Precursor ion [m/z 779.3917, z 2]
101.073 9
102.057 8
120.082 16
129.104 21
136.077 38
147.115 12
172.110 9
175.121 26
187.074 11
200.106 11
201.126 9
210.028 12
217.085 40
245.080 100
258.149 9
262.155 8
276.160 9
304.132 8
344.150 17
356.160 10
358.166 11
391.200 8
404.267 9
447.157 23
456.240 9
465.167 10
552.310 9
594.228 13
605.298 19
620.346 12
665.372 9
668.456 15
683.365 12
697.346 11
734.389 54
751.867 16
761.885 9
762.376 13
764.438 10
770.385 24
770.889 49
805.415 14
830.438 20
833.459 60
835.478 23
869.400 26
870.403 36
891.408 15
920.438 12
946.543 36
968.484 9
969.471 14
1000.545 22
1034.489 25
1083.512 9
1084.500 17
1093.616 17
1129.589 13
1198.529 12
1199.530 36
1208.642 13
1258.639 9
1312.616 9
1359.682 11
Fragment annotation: a1 = 102.057; F immonium = 120.082; Y immonium = 136.077; y1 = 175.121; b2 = 187.074; y3 = 404.267; b4-18 = 447.157; b4 = 465.167; b5-18 = 594.228; y5 = 620.346; y6 = 734.389; p-18^2 = 770.385; y7 = 833.459; y8 = 946.543; y9 = 1093.616; y10 = 1208.642
Match: EGYDFLVNTDTKR
ID confidence: firm
Runners-up: none
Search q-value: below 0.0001; Protein match: Xylose isomerase (xylA, A0AB35FZT3); Location: 194-206; Protein's organism: Leuconostoc gelidum; Measured neutral mass: 1556.769 Da; Order taken from the database: E1-G2, T9-D10, T11-K12
Likely interfering peptide: KNPPDIVAPGSNINDSIVDESR, charge 3, m/z 779.74; its peaks: y2 = 262.155; y3 = 391.200; y5 = 605.298; b6 = 665.372; b7 = 764.438; y7 = 805.415; b8 = 835.478; y8 = 920.438; y9 = 1034.489

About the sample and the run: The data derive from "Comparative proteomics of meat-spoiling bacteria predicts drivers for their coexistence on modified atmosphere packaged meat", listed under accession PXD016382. Conditions of this sample: material: bacterial cells; medium: meat simulation medium; time: exponential growth phase. Proteolytic enzyme: trypsin. Mass spectrometer: Q Exactive HF-X. Fragmentation method: HCD.